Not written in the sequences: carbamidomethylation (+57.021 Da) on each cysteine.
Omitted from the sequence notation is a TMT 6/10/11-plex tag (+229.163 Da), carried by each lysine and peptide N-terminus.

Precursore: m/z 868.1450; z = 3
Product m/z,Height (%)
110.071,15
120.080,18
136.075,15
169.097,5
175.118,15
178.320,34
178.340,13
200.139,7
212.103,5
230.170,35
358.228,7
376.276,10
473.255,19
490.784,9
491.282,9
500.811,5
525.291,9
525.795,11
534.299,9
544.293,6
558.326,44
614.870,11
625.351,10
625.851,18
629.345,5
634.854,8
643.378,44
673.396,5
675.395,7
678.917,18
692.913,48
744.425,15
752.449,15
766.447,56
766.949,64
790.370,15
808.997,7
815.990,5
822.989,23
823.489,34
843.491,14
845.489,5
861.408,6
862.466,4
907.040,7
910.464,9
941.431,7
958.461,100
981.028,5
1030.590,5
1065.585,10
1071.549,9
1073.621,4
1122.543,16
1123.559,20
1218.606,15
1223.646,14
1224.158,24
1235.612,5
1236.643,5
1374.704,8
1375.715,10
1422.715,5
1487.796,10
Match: QDAVKDLGVFIPAPMAQGMR
ID confidence: 99%
Next best: none
Modified residues: only the fixed ones
Molecular formula: C110[13C]8H194N28[15N]2O31S2
Error: -1.7 ppm
Bond coverage: 13 of 19
Organism: Homo sapiens
Observed mass: 2601.413 Da
Residues the ladder does not order: V4-K5, P14-M19
Fragment ions:
- 958.461: y9
- 766.949: b10^2+ isotope
- 766.447: b10^2+
- 692.913: b9^2+
- 643.378: b8^2+
- 558.326: b6^2+
- 230.170: cleaved tag
- 823.489: b11^2+ isotope
- 822.989: b11^2+
- 473.255: b2
- 120.080: immonium F
- 790.370: y7
- 175.118: y1
- 1218.606: y11
- 614.870: b7^2+
- 1375.715: y13 isotope
- 1065.585: y18^2+
- 625.351: b4-H2O
- 1487.796: y14
- 1071.549: y10
- 1374.704: y13
- 941.431: y9-NH3
- 358.228: b1
- 907.040: b13^2+
- 861.408: y8
- 544.293: b3
- 169.097: internal PA
- 500.811: b5^2+
- 862.466: precursor-NH3^3+

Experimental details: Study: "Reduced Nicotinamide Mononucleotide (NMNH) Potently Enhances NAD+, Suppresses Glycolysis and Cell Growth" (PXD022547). Taxonomy: Homo sapiens. Recorded for this sample: material: cultured cells. Proteolysis: trypsin. Note that the data were acquired on Orbitrap Fusion Lumos with HCD fragmentation.